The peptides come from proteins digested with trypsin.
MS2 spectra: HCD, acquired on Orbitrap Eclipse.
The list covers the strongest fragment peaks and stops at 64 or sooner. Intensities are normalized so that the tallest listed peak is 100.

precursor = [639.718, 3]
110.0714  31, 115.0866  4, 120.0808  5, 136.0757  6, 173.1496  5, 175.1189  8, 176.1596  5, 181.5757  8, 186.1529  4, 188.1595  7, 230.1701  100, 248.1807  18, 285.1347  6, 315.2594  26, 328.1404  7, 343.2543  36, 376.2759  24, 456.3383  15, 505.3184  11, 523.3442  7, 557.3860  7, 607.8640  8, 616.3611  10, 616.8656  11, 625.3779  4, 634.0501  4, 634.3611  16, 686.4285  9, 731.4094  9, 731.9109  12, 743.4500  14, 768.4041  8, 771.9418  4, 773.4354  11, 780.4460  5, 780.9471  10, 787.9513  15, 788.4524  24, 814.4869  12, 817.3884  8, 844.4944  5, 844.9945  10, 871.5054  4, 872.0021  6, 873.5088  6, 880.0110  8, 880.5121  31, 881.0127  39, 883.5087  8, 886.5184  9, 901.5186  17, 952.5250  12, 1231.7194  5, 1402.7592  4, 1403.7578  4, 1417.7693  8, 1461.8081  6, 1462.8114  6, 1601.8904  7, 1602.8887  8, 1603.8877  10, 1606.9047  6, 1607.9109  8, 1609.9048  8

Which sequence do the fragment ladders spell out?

The precursor at m/z 639.718 with charge 3+ has a neutral mass of 1916.132 Da.

y series, read from the C-terminus, beginning at water plus a proton (19.018):
y1 376.2759: +357.2581 = K(+229.16)
y2 505.3184: +129.0425 = E
y3 634.3611: +129.0427 = a gap consistent with E
y ion 1231.7194: +597.3583 = a gap that this step does not resolve
y ion 1461.8081: +230.0887 = a gap that could be E + T
Gap between the last y ion and the whole peptide (MH+): 455.33 = a gap consistent with L/I + L/I, after taking off the terminal +229.16

Beginning at a proton (1.007), read the b ions from the N-terminus:
b1 343.2543: +342.2470 = L/I with the terminal +229.16
b2 456.3383: +113.0840 = L/I
b3 557.3860: +101.0477 = T
b4 686.4285: +129.0425 = E
b5 743.4500: +57.0215 = G
b6 814.4869: +71.0369 = A
b7 901.5186: +87.0317 = S

Across the two ladders, b 901.5186 to the complement of y 634.3611: 382.27 = a gap that this step does not resolve

The steps fix (+229.16)-LLTEGAS{382.27}{129.0427}EK(+229.16), where a mass stands for residues that they leave open. Mass does not tell L from I, so L stands for either.

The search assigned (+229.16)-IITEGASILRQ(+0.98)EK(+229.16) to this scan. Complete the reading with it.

ILR accounts for the 382.27 gap (calc. 382.269).
Q(+0.98) accounts for the 129.0427 gap (calc. 129.043).
The peptide's calculated mass is 1916.135 Da.

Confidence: firm, 99%
Matched peaks:
376.2759 y1
505.3184 y2
634.3611 y3
1231.7194 y9
616.3611 y9 2+
1461.8081 y11
731.4094 y11 2+
787.9513 y12 2+
343.2543 b1
456.3383 b2
557.3860 b3
686.4285 b4
743.4500 b5
814.4869 b6
901.5186 b7
773.4354 y4-NH3
886.5184 y5-NH3
883.5087 b7-H2O
315.2594 a1
230.1701 whole tag
616.8656 y9 2+ 13C
731.9109 y11 2+ 13C
788.4524 y12 2+ 13C
1462.8114 y11 13C